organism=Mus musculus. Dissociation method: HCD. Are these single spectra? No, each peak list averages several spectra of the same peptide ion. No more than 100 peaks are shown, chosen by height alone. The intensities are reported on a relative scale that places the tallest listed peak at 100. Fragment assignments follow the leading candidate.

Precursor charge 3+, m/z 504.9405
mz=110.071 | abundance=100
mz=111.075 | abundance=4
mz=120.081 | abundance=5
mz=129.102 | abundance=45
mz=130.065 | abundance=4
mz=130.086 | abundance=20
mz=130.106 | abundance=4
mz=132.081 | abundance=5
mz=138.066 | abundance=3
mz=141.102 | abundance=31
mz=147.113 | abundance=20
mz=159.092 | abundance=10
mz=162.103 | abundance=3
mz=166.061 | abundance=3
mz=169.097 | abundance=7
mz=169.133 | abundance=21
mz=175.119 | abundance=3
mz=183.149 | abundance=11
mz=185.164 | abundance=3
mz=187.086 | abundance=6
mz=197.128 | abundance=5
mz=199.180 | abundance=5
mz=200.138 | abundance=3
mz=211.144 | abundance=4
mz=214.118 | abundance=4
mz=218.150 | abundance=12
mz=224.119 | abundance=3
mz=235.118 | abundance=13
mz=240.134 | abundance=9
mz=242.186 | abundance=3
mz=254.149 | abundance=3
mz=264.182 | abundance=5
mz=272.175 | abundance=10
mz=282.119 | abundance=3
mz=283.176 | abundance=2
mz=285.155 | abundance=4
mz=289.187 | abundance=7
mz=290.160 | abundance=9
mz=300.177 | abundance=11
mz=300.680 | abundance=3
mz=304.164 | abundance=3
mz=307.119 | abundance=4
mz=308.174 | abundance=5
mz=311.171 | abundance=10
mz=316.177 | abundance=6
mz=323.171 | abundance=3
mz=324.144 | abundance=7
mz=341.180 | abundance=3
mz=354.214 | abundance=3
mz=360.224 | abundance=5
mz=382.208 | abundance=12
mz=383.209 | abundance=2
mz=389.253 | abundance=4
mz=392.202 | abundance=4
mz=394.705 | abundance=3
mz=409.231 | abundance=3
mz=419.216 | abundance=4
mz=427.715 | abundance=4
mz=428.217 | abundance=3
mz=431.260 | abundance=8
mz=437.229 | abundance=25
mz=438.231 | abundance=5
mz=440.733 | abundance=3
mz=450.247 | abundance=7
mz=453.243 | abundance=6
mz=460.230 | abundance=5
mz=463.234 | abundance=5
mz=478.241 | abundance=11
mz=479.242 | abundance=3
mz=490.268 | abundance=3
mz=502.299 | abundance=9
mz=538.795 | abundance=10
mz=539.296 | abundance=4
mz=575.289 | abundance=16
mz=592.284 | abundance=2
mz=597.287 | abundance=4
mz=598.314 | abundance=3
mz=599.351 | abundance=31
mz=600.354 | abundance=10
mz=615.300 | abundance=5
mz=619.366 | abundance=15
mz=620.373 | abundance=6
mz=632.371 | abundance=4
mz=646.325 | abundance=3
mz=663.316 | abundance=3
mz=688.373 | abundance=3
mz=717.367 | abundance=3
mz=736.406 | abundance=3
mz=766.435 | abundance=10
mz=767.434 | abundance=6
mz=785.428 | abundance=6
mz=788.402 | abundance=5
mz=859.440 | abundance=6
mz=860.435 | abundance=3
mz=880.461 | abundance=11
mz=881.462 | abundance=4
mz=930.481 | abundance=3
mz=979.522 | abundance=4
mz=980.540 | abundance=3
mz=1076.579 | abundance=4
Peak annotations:
147.11	y1 +K
218.15	y2 +A
289.19	y3 +A
360.22	y4 +A
431.26	y5 +A
502.30	y6 +A
599.35	y7 +P
736.41	y8 +H
880.46	y10 +GS
440.73	y10(2+)
979.52	y11 +V
490.27	y11(2+)
1076.58	y12 +P
538.80	y12(2+)
437.23	b3 +LWH
129.10	y1-18
130.09	y1-17
200.14	y2-18
598.31	y13-18(2+)
419.22	b3-18
308.17	b5-18(2+)
272.18	a2
409.23	a3
141.10	internal-PA-28
169.10	internal-PA
169.13	internal-PV-28
197.13	internal-PV
214.12	internal-AAA
235.12	internal-HP
240.13	internal-PAA
254.15	internal-PVG
282.12	internal-GSH
285.16	internal-AAAA
311.17	internal-PAAA
324.14	internal-WH
341.18	internal-PVGS
382.21	internal-PAAAA
453.24	internal-PAAAAA
478.24	internal-PVGSH
575.29	internal-PVGSHP
110.07	immonium H
159.09	immonium W
111.08	immonium H+i
130.11	y1-18+i
383.21	internal-PAAAA+i
438.23	b3+i
479.24	internal-PVGSH+i
539.30	y12(2+)+i
600.35	y7+i
881.46	y10+i
980.54	y11+i
Candidate: LWHPVGSHPAAAAAK
Reliability: almost certain
Molecular formula: C70H105N21O17 | Monoisotopic mass: 1511.7997 Da | Share of listed intensity explained: 71% | Bond coverage: 11 of 14 | From protein: Latent-transforming growth factor beta-binding protein 2 (Ltbp2, O08999) | Location: 53-67